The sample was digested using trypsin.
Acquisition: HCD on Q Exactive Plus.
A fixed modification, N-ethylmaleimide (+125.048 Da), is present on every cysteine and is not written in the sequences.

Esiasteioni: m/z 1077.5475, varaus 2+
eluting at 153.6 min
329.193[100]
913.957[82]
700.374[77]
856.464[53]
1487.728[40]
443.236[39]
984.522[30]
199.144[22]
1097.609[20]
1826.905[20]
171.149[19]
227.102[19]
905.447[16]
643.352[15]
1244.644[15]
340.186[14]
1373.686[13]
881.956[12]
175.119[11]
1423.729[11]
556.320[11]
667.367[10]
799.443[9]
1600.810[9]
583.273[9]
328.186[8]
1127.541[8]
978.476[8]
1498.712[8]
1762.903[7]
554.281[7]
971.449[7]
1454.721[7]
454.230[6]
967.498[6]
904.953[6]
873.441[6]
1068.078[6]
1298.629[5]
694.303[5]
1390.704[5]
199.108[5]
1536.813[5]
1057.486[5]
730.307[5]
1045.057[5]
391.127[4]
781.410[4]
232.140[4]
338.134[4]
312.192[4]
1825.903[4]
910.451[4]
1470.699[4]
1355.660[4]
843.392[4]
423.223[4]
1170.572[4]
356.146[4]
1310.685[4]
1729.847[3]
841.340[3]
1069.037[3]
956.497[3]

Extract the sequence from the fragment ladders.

Precursor m/z 1077.5475, charge 2+, neutral mass 2153.080 Da.

y series, C-terminal end first, starting from the mass of water plus a proton (19.018):
y1 175.119: +156.101 = R
y2 232.140: +57.021 = G
y3 329.193: +97.053 = P
y4 443.236: +114.043 = N
y5 556.320: +113.084 = L/I
y6 643.352: +87.032 = S
y7 700.374: +57.022 = G
y8 799.443: +99.069 = V
y9 856.464: +57.021 = G
y10 984.522: +128.058 = Q
y11 1097.609: +113.087 = L/I
y12 1244.644: +147.035 = M(+15.99)
y13 1373.686: +129.042 = E
y14 1487.728: +114.042 = N
y15 1600.810: +113.082 = L/I
y16 1729.847: +129.037 = E
y17 1826.905: +97.058 = P
The whole peptide (MH+) lies 327.18 above the last y ion, matching a gap, left open

Take a proton (1.007) as the start and read the b series from the N-terminus:
b2 199.144: +198.137 = a mass that would fit V + V
b3 328.186: +129.042 = E
b5 554.281: +226.095 = a gap that fits E + P (order open)
b6 667.367: +113.086 = L/I
b7 781.410: +114.043 = N
b8 910.451: +129.041 = E
b9 1057.486: +147.035 = M(+15.99)
b10 1170.572: +113.086 = L/I
b11 1298.629: +128.057 = Q
b12 1355.660: +57.031 = G
b13 1454.721: +99.061 = V
b(n) 1825.903: +371.182 = a gap, left open
Last b ion to MH+ minus water: 310.17 = a gap, left open

These singly charged ions give only part of the sequence: [gap 198.137]EPELNEM[Oxidation]LQGVGSLNPGR. L = Leu or Ile.

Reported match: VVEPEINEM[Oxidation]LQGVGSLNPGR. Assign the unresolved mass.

198.137 = VV (calculated 198.137)
Whole peptide: calculated 2153.079 Da, measured 2153.080.

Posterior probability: 0.99
Fragment matches:
mz,ion
171.149,a2
175.119,y1
199.108,internal EP-CO
199.144,b2
227.102,internal EP
232.140,y2
328.186,b3
329.193,y3
338.134,internal EPE-H2O
340.186,internal PEI
356.146,internal EPE
391.127,internal NEM[Oxidation]
443.236,y4
454.230,internal PEIN
554.281,b5
556.320,y5
583.273,internal PEINE
643.352,y6
667.367,b6
700.374,y7
730.307,internal PEINEM[Oxidation]
781.410,b7
799.443,y8
856.464,y9
881.956,y17-CH4SO++
904.953,y17-H2O++
905.447,y17-NH3++
910.451,b8
913.957,y17++
967.498,y10-NH3
978.476,y18++
984.522,y10
1057.486,b9
1069.037,parent-NH3++
1097.609,y11
1170.572,b10
1244.644,y12
1298.629,b11
1355.660,b12
1373.686,y13
1423.729,y14-CH4SO
1454.721,b13
1470.699,y14-NH3
1487.728,y14
1536.813,y15-CH4SO
1600.810,y15
1729.847,y16
1762.903,y17-CH4SO
1825.903,b17
1826.905,y17